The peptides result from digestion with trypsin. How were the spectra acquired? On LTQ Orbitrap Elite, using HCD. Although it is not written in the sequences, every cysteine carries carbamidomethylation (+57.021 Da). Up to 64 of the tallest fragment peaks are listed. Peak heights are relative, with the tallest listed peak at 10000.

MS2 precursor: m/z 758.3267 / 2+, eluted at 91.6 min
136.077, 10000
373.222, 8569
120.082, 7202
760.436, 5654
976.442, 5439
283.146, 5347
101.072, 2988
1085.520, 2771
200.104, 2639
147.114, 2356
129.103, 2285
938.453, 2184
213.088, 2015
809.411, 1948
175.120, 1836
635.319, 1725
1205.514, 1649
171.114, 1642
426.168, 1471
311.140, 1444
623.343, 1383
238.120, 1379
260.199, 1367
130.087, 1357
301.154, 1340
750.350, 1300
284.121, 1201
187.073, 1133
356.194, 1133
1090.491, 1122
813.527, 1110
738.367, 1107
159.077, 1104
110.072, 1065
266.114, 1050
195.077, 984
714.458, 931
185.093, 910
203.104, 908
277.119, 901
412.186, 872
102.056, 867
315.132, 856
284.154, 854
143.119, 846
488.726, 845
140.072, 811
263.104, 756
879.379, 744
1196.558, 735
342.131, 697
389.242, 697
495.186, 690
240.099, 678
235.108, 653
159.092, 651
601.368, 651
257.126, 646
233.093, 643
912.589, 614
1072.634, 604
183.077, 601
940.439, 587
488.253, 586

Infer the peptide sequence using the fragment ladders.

Precursor at m/z 758.3267 and 2+, hence neutral mass 1514.639 Da.

Reading the y ions from the C-terminus, with water plus a proton (19.018) as the start:
y1 175.120: +156.102 = R
y3 373.222: +198.102 = a gap, perhaps P + T
y4 488.253: +115.031 = D
y5 635.319: +147.066 = F
y6 750.350: +115.031 = D
y7 879.379: +129.029 = E
y8 976.442: +97.063 = P
y9 1090.491: +114.049 = N
y10 1205.514: +115.023 = D
Beyond the last y ion, up to the whole peptide (MH+): 310.13 = a gap, perhaps F + Y

In the b series, reading runs from the N-terminus and begins at a proton (1.007):
b2 311.140: +310.133 = a gap, perhaps F + Y
b3 426.168: +115.028 = D

Reading, N- to C-terminus: <gap 310.133>DNPEDFD<gap 198.102>R (unresolved stretches are given as masses).

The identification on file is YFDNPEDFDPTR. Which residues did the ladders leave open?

YF accounts for the 310.133 gap (calc. 310.132).
PT accounts for the 198.102 gap (calc. 198.100).
The whole peptide comes to 1514.631 Da, against 1514.639 measured.

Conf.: very strong
Annotated peaks:
| m/z | ion |
|---|---|
| 136.08 | immonium Y |
| 373.22 | y3 |
| 120.08 | immonium F |
| 976.44 | y8 |
| 283.15 | a2 |
| 213.09 | DP internal |
| 175.12 | y1 |
| 635.32 | y5 |
| 1205.51 | y10 |
| 426.17 | b3 |
| 311.14 | b2 |
| 750.35 | y6 |
| 356.19 | y3-NH3 |
| 1090.49 | y9 |
| 185.09 | DP-CO internal |
| 102.06 | immonium E |
| 488.73 | y8++ |
| 263.10 | FD internal |
| 879.38 | y7 |
| 342.13 | PED internal |
| 235.11 | FD-CO internal |
| 488.25 | y4 |
Apparently also in the isolation window: ETAQFEADSFELK (2+, m/z 757.86): y1 147.11, y2 260.20, y3 389.24, y5 623.34, y6 738.37, y7 809.41, y8 938.45, y9 1085.52